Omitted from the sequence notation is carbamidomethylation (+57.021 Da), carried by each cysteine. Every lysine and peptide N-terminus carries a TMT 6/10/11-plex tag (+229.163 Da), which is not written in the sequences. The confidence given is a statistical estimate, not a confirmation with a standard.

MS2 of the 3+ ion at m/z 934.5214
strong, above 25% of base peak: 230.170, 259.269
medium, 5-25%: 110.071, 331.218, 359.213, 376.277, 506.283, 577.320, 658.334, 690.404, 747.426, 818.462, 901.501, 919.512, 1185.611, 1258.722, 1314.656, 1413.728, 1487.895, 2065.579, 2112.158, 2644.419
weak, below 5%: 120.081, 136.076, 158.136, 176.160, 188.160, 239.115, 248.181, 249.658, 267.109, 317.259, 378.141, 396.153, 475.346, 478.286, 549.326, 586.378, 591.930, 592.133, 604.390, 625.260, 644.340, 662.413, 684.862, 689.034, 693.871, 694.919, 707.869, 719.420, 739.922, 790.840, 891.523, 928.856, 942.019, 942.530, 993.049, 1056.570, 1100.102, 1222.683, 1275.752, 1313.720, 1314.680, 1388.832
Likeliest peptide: EFALGATHEEVITSLVRDEVK
Assignment confidence: 99%
Molecular formula: C119[13C]8H207N29[15N]2O39
Theoretical neutral mass: 2800.5377 Da
Precursor error: +1.7 ppm
Matched intensity: 59%
Protein match: Proline--tRNA ligase (proS, O31755)
Position in protein: 103-123
Taxon: Bacillus subtilis
Observed mass: 2800.542 Da
Order not shown by the fragments: T13-R17
Fragment ions: y1 = 376.277 | y2 = 475.346 | y3 = 604.390 | y4 = 719.420 | y9 = 1275.752 | y10 = 1388.832 | y10++ = 694.919 | y11 = 1487.895 | y14++ = 942.019 | y17 = 2112.158 | b1 = 359.213 | b2 = 506.283 | b3 = 577.320 | b4 = 690.404 | b5 = 747.426 | b6 = 818.462 | b7 = 919.512 | b8 = 1056.570 | b9 = 1185.611 | b10 = 1314.656 | b11 = 1413.728 | y3-H2O = 586.378 | y9-NH3 = 1258.722 | b7-H2O = 901.501 | a1 = 331.218 | a2 = 478.286 | a3 = 549.326 | a4 = 662.413 | internal TH = 239.115 | internal HE = 267.109 | internal HEE-H2O = 378.141 | internal HEE = 396.153 | H immonium = 110.071 | F immonium = 120.081 | whole tag = 230.170

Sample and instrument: In terms of species, the sample is from Bacillus subtilis PY79. Conditions of this sample: strain: PY79; material: mature spores; extract: high pH reversed-phase peptide fraction; fraction: 4. Cleavage enzyme: trypsin. Instrument for these spectra: Orbitrap Fusion.